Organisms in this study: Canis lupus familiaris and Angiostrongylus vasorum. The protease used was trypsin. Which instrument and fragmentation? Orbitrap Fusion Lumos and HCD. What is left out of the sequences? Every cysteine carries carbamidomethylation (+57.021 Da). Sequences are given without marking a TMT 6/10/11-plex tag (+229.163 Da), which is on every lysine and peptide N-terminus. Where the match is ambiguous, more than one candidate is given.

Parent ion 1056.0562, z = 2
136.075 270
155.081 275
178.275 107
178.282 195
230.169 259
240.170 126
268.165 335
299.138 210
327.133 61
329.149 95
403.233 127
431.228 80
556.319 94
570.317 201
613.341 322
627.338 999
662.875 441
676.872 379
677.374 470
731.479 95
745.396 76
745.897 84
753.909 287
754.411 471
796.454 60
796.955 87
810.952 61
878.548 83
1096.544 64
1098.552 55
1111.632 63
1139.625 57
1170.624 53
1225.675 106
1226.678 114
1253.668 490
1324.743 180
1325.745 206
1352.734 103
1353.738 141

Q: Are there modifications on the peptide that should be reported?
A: Nope.

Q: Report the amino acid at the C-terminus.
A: Phenylalanine, F.

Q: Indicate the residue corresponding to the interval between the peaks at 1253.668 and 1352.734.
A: The spacing comes out at 99.066. That corresponds to valine (V), residue mass 99.068.

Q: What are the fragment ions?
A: 627.338 (b7^2), 1253.668 (b7), 754.411 (b10^2 M+1), 677.374 (b8^2 M+1), 676.872 (b8^2), 268.165 (PGI internal), 753.909 (b10^2), 136.075 (imm(Y)), 230.169 (tag ion), 1325.745 (a8 M+1), 1324.743 (a8), 1353.738 (b8 M+1), 1226.678 (a7 M+1), 1225.675 (a7), 1352.734 (b8), 329.149 (y2), 731.479 (b3), 745.897 (b10-NH3^2 M+1), 878.548 (b4), 431.228 (PGIY internal), 745.396 (b10-NH3^2), 1111.632 (a6), 1139.625 (b6)

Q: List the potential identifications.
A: SGKFTCNVPGIYYF
Conf.: 0.99

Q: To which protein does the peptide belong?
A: Adiponectin A (C1QB, J9P1G2, Canis lupus), residues 154 to 167 (other genes whose proteins hold it: 1).